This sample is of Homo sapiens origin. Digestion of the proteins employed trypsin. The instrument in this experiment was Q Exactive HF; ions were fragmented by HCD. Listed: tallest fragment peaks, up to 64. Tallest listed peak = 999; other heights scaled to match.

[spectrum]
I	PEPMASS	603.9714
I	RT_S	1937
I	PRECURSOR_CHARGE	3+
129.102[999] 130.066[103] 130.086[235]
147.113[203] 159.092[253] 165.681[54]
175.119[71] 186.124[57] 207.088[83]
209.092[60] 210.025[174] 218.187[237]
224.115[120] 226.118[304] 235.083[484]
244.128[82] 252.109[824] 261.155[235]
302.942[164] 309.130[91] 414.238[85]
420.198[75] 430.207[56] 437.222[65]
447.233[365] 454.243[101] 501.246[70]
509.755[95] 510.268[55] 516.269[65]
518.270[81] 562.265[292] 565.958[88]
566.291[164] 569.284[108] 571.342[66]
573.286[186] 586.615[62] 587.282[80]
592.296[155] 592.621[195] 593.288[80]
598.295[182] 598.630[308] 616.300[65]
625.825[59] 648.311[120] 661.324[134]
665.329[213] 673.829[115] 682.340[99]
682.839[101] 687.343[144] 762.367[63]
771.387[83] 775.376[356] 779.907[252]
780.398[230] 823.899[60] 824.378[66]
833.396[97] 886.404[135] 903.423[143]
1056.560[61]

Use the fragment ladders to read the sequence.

The 3+ precursor at m/z 603.9714 corresponds to a neutral mass of 1808.892 Da.

Start at 19.018 (water plus a proton) and follow the y series from the C-terminus:
y1 147.113: +128.095 = K
y2 261.155: +114.042 = N
y3 447.233: +186.078 = W
y4 562.265: +115.032 = D
y5 661.324: +99.059 = V
y6 775.376: +114.052 = N
y7 903.423: +128.047 = Q
MH+ minus the last y ion: 906.48 = a stretch of undetermined residues

b ladder from the N-terminus, baseline proton = 1.007:
b2 252.109: +251.102 = a gap that fits H + N (order open)
b3 309.130: +57.021 = G
b4 437.222: +128.092 = K
b6 665.329: +228.107 = a gap that fits D + L/I, or E + V, or M + P (order open)

Joining the ladders at b 665.329 and y 903.423: 242.15 = a gap that fits K + N (order open)

These singly charged ions give only part of the sequence: <251.102>GK<228.107><242.15>QNVDWNK.

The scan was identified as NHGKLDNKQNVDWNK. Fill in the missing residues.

Gap 251.102 -> NH (251.102)
Gap 228.107 -> LD (228.111)
Gap 242.15 -> NK (242.138)
Total: 1808.892 Da calculated, 1808.892 Da from the precursor.

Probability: 0.99
What each peak is:
129.10 → y1-H2O
252.11 → b2
235.08 → b2-NH3
447.23 → y3
775.38 → y6
598.63 → prec-NH3^3 iso1
562.27 → y4
159.09 → Imm-W
779.91 → y13^2
261.16 → y2
130.09 → y1-NH3
665.33 → b6
147.11 → y1
573.29 → y9^2
598.30 → prec-NH3^3
566.29 → b10-H2O^2
687.34 → y11^2
903.42 → y7
886.40 → y7-NH3
661.32 → y5
224.12 → a2
648.31 → b6-NH3
673.83 → b12-NH3^2
454.24 → b8^2
682.84 → b12^2 iso1
682.34 → b12^2
509.76 → b9-NH3^2
309.13 → b3
565.96 → y14^3
771.39 → y13-NH3^2
244.13 → y2-NH3
518.27 → b9^2
420.20 → b4-NH3
516.27 → y8^2
437.22 → b4
762.37 → b7-NH3
823.90 → b14-NH3^2
186.12 → int(GK)
430.21 → y3-NH3